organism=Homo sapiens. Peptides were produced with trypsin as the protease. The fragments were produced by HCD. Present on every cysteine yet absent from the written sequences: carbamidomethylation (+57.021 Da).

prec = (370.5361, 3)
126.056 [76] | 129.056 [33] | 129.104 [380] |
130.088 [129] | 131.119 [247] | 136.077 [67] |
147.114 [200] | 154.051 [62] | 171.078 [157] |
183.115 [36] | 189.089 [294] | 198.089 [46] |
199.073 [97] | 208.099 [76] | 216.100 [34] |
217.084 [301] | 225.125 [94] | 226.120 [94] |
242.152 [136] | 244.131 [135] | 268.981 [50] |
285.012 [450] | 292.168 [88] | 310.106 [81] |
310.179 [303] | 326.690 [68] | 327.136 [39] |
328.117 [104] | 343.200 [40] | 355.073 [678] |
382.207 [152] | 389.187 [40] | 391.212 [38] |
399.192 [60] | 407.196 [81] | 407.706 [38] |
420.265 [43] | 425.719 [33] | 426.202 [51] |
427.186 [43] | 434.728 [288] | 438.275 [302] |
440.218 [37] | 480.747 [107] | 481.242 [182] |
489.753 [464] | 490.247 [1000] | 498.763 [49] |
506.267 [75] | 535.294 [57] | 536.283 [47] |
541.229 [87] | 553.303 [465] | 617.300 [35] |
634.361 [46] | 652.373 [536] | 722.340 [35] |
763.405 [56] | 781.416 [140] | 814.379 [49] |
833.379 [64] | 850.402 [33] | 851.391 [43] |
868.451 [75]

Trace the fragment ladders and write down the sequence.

Precursor neutral mass is 1108.586 Da (m/z 370.5361, charge state 3+).

The y series goes from the C-terminus, and its starting value is water plus a proton (19.018):
y1 147.114: +128.096 = K
y2 310.179: +163.065 = Y
y3 438.275: +128.096 = K
y4 553.303: +115.028 = D
y5 652.373: +99.070 = V
y6 781.416: +129.043 = E
y7 868.451: +87.035 = S
The gap from the last y ion to the whole peptide (MH+) is 241.14, which corresponds to maybe L/I + Q; order not shown

That gives [gap 241.14]SEVDKYK; these steps do not settle the rest.

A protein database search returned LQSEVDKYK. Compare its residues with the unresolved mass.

241.14 = LQ (calculated 241.143)
Calculated mass 1108.576 Da; observed 1108.586 Da.

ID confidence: 99%
Marked peaks: 490.247 = y8-NH3 2+, 652.373 = y5, 553.303 = y4, 489.753 = y8-H2O 2+, 129.104 = y1-H2O, 310.179 = y2, 438.275 = y3, 217.084 = internal SE, 189.089 = internal SE-CO, 434.728 = y7 2+, 147.114 = y1, 382.207 = y6-H2O 2+, 781.416 = y6, 242.152 = b2, 244.131 = internal DK, 130.088 = y1-NH3, 199.073 = internal SE-H2O, 225.125 = b2-NH3, 292.168 = y2-H2O, 407.196 = internal DKY, 868.451 = y7, 506.267 = internal VDKY, 326.690 = y5 2+, 136.077 = imm(Y), 535.294 = y4-H2O, 763.405 = y6-H2O, 498.763 = y8 2+, 198.089 = internal QS-H2O, 634.361 = y5-H2O, 420.265 = y3-H2O, 343.200 = internal VDK, 391.212 = y6 2+, 440.218 = b4-H2O, 216.100 = internal QS, 425.719 = y7-H2O 2+